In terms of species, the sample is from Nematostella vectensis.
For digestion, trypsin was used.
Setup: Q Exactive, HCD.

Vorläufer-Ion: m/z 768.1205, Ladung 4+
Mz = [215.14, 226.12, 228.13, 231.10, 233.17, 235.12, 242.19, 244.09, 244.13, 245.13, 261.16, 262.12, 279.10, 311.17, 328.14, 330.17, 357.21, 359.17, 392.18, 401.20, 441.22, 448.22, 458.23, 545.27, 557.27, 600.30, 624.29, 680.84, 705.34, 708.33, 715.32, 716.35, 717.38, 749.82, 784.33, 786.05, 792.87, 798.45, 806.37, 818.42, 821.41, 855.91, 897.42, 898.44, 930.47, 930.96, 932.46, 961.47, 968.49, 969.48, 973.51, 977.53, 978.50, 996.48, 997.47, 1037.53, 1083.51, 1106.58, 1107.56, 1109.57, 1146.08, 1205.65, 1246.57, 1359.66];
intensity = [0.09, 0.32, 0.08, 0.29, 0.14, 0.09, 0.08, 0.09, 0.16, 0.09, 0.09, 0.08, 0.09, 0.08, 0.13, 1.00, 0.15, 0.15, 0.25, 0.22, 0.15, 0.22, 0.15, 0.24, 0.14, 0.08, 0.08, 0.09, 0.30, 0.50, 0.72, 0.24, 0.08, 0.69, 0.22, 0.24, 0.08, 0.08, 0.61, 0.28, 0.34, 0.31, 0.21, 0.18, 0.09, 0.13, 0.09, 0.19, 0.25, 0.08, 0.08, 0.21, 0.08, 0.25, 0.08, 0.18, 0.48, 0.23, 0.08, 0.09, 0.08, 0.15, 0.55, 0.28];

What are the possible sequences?
DKIENDPHDTFADLVIYDFLYSHSSK
ID confidence: confident, 99%
Other contenders: none close

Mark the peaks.
715.32 -> b6, 749.82 -> b13^2, 806.37 -> b14^2, 1246.57 -> y10, 708.33 -> y6, 1083.51 -> y9, 821.41 -> y7, 226.12 -> b2-H2O, 855.91 -> b15^2, 1359.66 -> y11, 968.49 -> y8, 392.18 -> IYD internal, 545.27 -> y5, 244.13 -> b2, 357.21 -> b3, 458.23 -> y4, 233.17 -> FL-CO internal, 244.09 -> EN internal, 279.10 -> YD internal, 235.12 -> b4-NH3^2, 261.16 -> FL internal, 600.30 -> b5, 242.19 -> KI internal

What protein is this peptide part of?
Peptidase M16 C-terminal domain-containing protein (NEMVEDRAFT_v1g246739, A7SQB7), residues 423 to 448.